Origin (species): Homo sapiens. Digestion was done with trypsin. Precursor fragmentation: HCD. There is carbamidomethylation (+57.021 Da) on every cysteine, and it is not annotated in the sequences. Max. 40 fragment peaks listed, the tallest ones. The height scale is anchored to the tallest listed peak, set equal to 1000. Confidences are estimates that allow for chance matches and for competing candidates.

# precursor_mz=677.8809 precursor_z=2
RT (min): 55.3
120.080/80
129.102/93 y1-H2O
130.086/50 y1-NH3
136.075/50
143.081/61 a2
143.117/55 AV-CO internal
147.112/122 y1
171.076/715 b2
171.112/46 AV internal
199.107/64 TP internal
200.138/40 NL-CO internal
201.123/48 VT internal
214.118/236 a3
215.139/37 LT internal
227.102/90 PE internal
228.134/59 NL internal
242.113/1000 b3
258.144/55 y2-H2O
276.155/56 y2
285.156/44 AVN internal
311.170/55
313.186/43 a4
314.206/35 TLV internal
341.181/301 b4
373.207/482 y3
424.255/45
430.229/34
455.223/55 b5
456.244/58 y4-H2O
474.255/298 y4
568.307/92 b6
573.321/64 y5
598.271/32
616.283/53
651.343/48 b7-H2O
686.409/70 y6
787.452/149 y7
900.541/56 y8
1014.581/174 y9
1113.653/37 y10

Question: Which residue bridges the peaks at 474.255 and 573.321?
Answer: The difference is 99.066, which corresponds to valine (V), residue mass 99.068.

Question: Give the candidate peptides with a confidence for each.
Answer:
1. (+42.01)-GAAVNLTLVTPEK, 99%

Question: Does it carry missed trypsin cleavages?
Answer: Count: 0.

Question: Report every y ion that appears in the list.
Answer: y1, y2, y3, y4, y5, y6, y7, y8, y9 and y10.